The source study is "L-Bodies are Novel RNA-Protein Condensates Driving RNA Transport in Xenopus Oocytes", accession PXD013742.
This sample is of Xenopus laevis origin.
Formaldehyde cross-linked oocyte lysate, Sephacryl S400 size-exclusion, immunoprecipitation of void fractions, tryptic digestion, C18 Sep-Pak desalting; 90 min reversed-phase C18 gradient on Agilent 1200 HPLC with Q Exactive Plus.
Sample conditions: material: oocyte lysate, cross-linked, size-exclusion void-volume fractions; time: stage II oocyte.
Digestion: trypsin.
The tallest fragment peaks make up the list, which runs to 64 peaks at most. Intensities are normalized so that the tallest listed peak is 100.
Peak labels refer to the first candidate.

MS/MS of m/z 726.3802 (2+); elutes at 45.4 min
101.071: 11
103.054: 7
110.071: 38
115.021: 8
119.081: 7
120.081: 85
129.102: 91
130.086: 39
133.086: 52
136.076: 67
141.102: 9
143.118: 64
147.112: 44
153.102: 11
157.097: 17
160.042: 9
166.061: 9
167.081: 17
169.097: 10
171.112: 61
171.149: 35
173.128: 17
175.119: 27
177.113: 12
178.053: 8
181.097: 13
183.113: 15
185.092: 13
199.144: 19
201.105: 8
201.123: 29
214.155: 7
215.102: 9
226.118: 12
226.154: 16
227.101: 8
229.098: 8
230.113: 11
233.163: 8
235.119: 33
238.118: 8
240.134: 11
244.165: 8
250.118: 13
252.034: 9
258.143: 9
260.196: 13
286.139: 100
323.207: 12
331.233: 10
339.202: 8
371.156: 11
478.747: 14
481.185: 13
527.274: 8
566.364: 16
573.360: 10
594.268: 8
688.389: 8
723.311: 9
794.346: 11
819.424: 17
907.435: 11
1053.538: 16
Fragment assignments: y1 +K = 147.112 | y2 +L = 260.196 | y3 +A = 331.233 | y5 +IE = 573.360 | y6 +D = 688.389 | y7 +M = 819.424 | y8^2+ +H = 478.747 | y9 +P = 1053.538 | y9^2+ = 527.274 | b2 +AV = 171.112 | b3 +D = 286.139 | y1-18 = 129.102 | y1-17 = 130.086 | b2-18 = 153.102 | a2 = 143.118 | a3 = 258.143 | internal PHMD = 481.185 | internal PHMDI = 594.268 | internal PHMDIE = 723.311 | Imm-H = 110.071
Call: AVDLPHMDIEALK
Conf.: secure, 99%
Competing matches: none found
PTMs: none | Elemental formula: C64H106N16O20S | Monoisotopic mass: 1450.7490 Da | Share of listed intensity explained: 44% | Backbone bonds with an ion: 10 of 12 | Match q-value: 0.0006 | Order not fixed by the main ion series: A1-V2, I9-E10